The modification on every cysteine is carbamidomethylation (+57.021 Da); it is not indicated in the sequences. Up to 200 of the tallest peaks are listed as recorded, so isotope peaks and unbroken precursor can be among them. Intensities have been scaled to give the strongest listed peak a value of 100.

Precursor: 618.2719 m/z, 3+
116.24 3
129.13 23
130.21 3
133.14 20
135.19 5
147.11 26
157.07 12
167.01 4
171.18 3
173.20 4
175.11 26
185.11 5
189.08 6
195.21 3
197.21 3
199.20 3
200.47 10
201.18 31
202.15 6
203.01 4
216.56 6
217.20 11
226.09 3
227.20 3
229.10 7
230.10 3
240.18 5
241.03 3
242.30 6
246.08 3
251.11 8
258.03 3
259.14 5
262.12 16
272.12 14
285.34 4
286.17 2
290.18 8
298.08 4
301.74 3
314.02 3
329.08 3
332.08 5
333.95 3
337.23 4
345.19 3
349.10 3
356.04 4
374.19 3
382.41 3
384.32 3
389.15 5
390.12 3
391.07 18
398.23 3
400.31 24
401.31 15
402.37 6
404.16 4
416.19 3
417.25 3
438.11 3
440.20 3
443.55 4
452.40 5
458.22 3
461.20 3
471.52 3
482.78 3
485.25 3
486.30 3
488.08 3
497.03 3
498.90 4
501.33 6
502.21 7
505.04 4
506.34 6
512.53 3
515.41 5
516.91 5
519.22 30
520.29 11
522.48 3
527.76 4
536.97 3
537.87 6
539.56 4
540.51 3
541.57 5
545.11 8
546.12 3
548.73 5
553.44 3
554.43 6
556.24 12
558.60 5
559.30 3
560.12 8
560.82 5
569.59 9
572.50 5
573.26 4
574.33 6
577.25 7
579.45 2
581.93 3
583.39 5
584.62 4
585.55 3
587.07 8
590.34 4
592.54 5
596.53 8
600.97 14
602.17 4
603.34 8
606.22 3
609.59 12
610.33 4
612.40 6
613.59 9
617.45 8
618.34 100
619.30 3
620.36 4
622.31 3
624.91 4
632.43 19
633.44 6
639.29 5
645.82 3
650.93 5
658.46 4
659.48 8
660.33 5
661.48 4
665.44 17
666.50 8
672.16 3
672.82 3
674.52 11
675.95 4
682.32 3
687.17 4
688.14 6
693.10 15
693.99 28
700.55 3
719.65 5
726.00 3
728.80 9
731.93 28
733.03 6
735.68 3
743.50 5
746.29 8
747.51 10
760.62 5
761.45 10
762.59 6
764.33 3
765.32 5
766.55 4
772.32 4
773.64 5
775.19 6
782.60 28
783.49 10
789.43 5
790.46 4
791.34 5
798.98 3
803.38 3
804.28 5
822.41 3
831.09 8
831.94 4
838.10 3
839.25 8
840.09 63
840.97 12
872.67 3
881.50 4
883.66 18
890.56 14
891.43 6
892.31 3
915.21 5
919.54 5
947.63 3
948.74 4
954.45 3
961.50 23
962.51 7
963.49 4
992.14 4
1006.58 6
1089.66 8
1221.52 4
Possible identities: {"SSDTDEEKAEEIQESR": "confident, 99%"}
Modifications: none; Formula: C72H117N21O36; Error: -1.7 ppm; Matched intensity: 31%; Bond coverage: 10 of 15; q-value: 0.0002; Protein: Photosystem reaction center subunit H (BK022_23265, A0A1S1P1D8); Organism: Methylorubrum extorquens; Measured neutral mass: 1851.794 Da
Fragment ions:
  262.12 y2
  519.22 y4
  632.43 y5
  761.45 y6
  890.56 y7
  961.50 y8
  1089.66 y9
  674.52 y11 2+
  782.60 y13 2+
  883.66 y15 2+
  290.18 b3
  506.34 b5
  764.33 b7
  1221.52 b11
  502.21 y4-NH3
  272.12 b3-H2O
  746.29 b7-H2O
  537.87 b10-H2O 2+
  147.11 a2
  157.07 b2-H2O or y1-H2O
  175.11 y1 or b2
  391.07 b4 or y3
  731.93 y12 2+ or b13 2+
  831.09 b15-H2O 2+ or y14-H2O 2+
  840.09 y14 2+ or b15 2+
  612.40 parent-H2O 3+
  520.29 y4 13C
  633.44 y5 13C
  762.59 y6 13C
  891.43 y7 13C
  962.51 y8 13C

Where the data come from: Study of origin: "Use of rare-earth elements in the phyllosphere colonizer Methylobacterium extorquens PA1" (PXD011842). The biological material was derived from Methylorubrum extorquens PA1. Recorded for this sample: strain: PA1; material: bacterial cells. Proteins were digested with trypsin. The mass spectrometer used was Orbitrap Fusion, with HCD as the fragmentation method. Fragments were measured at unit resolution, so match them within 0.5 m/z.